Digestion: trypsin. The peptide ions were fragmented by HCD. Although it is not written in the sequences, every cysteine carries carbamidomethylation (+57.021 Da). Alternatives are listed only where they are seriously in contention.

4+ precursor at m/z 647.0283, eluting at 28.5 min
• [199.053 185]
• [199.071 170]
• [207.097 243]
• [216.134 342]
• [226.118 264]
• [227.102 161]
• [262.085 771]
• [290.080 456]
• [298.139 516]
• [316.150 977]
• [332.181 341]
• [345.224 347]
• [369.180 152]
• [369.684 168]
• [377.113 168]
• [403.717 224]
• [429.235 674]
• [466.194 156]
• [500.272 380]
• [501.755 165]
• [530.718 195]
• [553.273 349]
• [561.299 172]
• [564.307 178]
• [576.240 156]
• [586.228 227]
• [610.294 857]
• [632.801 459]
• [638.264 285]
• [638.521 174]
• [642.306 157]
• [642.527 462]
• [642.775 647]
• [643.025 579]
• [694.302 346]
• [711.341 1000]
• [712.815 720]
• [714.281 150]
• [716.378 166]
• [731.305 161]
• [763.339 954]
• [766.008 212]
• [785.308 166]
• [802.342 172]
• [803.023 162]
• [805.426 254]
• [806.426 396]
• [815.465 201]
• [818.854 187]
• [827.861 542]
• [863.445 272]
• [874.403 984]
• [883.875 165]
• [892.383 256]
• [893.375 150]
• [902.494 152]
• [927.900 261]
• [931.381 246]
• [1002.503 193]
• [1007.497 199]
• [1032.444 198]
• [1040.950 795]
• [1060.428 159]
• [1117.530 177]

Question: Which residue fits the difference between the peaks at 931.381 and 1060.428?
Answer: Peak-to-peak difference 129.047; matches glutamate (E), residue mass 129.043.

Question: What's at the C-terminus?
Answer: Arginine, written R.

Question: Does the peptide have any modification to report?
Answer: No, nothing to report.

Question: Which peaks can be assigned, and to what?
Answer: 553.273 = y4; 610.294 = y5; 711.341 = y6; 874.403 = y7; 1002.503 = y8; 501.755 = y8^2; 1117.530 = y9; 632.801 = y10^2; 712.815 = y11^2; 763.339 = y12^2; 827.861 = y13^2; 892.383 = y14^2; 927.900 = y15^2; 1040.950 = y17^2; 694.302 = y17^3; 766.008 = y19^3; 290.080 = b2; 377.113 = b3; 731.305 = b6; 802.342 = b7; 931.381 = b8; 466.194 = b8^2; 1060.428 = b9; 530.718 = b9^2; 818.854 = y13-H2O^2; 883.875 = y14-NH3^2; 1032.444 = y17-NH3^2; 714.281 = b6-NH3; 785.308 = b7-NH3; 262.085 = a2; 642.527 = precursor-H2O^4; 642.775 = precursor-NH3^4; 216.134 = int. SK; 227.102 = int. PE; 298.139 = int. PEA; 643.025 = precursor-NH3^4+i

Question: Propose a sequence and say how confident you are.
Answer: CESKPEAEETCFDKYTGNTYR
Chance of being right: 99%